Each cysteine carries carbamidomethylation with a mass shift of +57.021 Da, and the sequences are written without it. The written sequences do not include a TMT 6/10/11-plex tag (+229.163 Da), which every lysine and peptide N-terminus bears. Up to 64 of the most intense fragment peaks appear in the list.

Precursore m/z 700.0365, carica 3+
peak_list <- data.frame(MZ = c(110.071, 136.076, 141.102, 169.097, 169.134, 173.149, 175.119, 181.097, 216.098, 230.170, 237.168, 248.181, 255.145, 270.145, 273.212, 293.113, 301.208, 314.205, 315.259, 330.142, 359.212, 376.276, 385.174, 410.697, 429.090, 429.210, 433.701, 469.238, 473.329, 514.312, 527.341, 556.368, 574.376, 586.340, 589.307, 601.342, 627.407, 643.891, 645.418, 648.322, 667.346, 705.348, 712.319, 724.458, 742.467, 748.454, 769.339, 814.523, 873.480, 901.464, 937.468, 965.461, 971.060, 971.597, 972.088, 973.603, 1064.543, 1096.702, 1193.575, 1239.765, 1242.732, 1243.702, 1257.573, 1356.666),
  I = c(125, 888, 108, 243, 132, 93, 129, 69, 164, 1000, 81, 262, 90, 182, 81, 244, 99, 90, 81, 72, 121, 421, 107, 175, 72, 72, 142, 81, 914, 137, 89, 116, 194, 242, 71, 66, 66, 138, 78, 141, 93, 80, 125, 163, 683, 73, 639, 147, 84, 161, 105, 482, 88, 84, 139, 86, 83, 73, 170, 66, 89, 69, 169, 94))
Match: GM[Oxidation]YDGPVYEVPATPK
Estimated confidence: 0.99
Modified residues: oxidation on M2; Formula: C90[13C]8H150N18[15N]2O28S; Calculated mass: 2097.0858 Da; Error: +0.9 ppm; Share of listed intensity explained: 64%; From protein: Dihydropyrimidinase-related protein 1 (Crmp1, Q62950); Location: 497-511; Protein's organism: Rattus norvegicus; Measured neutral mass: 2097.088 Da; Residues whose order the peaks leave open: G1-D4, P6-V7, Y8-E9
Marked peaks: tag ion = 230.170, y2 = 473.329, imm. Y = 136.076, y5 = 742.467, b5 = 769.339, b7 = 965.461, y1 = 376.276, int. YE = 293.113, int. PA = 169.097, y3 = 574.376, int. PAT = 270.145, b9-CH4SO = 1193.575, b9 = 1257.573, y5-H2O = 724.458, b7-CH4SO = 901.464, b4-CH4SO = 648.322, b4 = 712.319, y3-H2O = 556.368, int. PA-CO = 141.102, a7 = 937.468, y4-H2O++ = 314.205, y2++ = 237.168, y4 = 645.418, y4-H2O = 627.407

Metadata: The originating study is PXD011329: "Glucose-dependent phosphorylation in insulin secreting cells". Source organism: Rattus norvegicus. Sample details: strain: INS-1E; material: cell lysate; medium: Krebs-Ringer bicarbonate HEPES buffer; multiplexed conditions: high glucose 16.7 mM and low glucose 2.5 mM at 5, 30 and 60 min. Peptides were generated by digestion with trypsin. Instrument for these spectra: LTQ Orbitrap Elite.